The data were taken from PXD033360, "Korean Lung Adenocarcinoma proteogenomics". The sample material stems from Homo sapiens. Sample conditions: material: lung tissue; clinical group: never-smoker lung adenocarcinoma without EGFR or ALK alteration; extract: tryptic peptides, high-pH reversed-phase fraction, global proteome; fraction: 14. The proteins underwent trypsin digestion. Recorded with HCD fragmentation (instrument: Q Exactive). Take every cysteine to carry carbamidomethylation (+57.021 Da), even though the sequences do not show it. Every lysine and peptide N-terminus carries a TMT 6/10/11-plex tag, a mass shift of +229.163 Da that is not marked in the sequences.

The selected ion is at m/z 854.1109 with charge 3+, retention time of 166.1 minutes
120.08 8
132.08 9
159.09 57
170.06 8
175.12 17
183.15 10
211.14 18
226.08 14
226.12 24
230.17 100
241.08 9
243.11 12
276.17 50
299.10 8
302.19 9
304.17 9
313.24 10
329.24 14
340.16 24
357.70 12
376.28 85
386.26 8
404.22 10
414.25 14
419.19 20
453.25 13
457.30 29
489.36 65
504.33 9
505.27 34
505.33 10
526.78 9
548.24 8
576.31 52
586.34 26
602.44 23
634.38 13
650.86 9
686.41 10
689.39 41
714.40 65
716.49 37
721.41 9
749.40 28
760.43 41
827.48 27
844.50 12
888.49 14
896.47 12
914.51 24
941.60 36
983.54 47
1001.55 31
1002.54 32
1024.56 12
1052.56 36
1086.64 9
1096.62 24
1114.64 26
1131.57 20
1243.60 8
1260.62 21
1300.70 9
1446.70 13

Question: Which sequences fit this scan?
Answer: VQEQLSSLWEENQALATQTR (99%)

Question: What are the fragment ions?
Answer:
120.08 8 ?
132.08 9 ?
159.09 57 W immonium
170.06 8 ?
175.12 17 y(1)
183.15 10 ?
211.14 18 ?
226.08 14 ?
226.12 24 ?
230.17 100 intact tag
241.08 9 ?
243.11 12 int(NQ)
276.17 50 y(2)
299.10 8 ?
302.19 9 ?
304.17 9 ?
313.24 10 ?
329.24 14 b(1)
340.16 24 ?
357.70 12 ?
376.28 85 ?
386.26 8 ?
404.22 10 y(3)
414.25 14 ?
419.19 20 ?
453.25 13 ?
457.30 29 b(2)
489.36 65 ?
504.33 9 ?
505.27 34 y(4)
505.33 10 ?
526.78 9 ?
548.24 8 ?
576.31 52 y(5)
586.34 26 b(3)
602.44 23 ?
634.38 13 ?
650.86 9 ?
686.41 10 a(4)
689.39 41 y(6)
714.40 65 b(4)
716.49 37 ?
721.41 9 ?
749.40 28 ?
760.43 41 y(7)
827.48 27 b(5)
844.50 12 ?
888.49 14 y(8)
896.47 12 ?
914.51 24 b(6)
941.60 36 ?
983.54 47 b(7)-H2O
1001.55 31 b(7)
1002.54 32 y(9)
1024.56 12 ?
1052.56 36 ?
1086.64 9 a(8)
1096.62 24 b(8)-H2O
1114.64 26 b(8)
1131.57 20 y(10)
1243.60 8 y(11)-NH3
1260.62 21 y(11)
1300.70 9 b(9)
1446.70 13 y(12)

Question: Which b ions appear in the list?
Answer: b1, b2, b3, b4, b5, b6, b7, b8 and b9.